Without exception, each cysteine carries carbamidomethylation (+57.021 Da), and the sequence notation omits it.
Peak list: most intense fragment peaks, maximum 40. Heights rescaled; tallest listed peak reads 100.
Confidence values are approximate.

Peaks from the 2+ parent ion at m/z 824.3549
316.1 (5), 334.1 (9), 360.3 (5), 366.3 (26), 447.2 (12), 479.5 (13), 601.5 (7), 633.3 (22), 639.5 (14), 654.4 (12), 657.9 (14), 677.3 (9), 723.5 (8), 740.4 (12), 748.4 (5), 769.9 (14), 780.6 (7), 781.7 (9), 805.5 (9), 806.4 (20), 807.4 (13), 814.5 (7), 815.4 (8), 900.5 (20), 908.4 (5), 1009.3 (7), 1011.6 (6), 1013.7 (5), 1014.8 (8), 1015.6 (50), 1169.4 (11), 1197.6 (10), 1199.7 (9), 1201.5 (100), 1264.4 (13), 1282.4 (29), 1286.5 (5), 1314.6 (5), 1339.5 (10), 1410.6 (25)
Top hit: DSMIWDCTCIGAGR[Label:13C(6)] - secure
Precursor mass error: +0.4 ppm
Backbone bonds with an ion: 10 of 13
Protein match: Fibronectin (Fn1, P11276)
Protein positions: 118-131
Organism: Mus musculus
Residues whose order the peaks leave open: D1-M3, G13-R14
Interpreted peaks: 316.1 = b3-H2O, 334.1 = b3, 366.3 = y4, 447.2 = b4, 479.5 = y5, 601.5 = y10^2, 633.3 = b5, 639.5 = y6, 657.9 = y11^2, 740.4 = y7, 748.4 = b6, 815.4 = precursor-H2O^2, 900.5 = y8, 908.4 = b7, 1009.3 = b8, 1015.6 = y9, 1169.4 = b9, 1201.5 = y10, 1264.4 = b10-H2O, 1282.4 = b10, 1314.6 = y11, 1339.5 = b11, 1410.6 = b12

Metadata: Sample species: Mus musculus. Sample details: strain: TtT/GF; material: cultured cells; silac mix: vehicle (light) and SB431542 TGFβ receptor I inhibitor (heavy); fraction: fraction 1. The protease used was trypsin. Instrument of acquisition: LTQ Orbitrap. Fragment masses are of low resolution, good to about 0.5 m/z.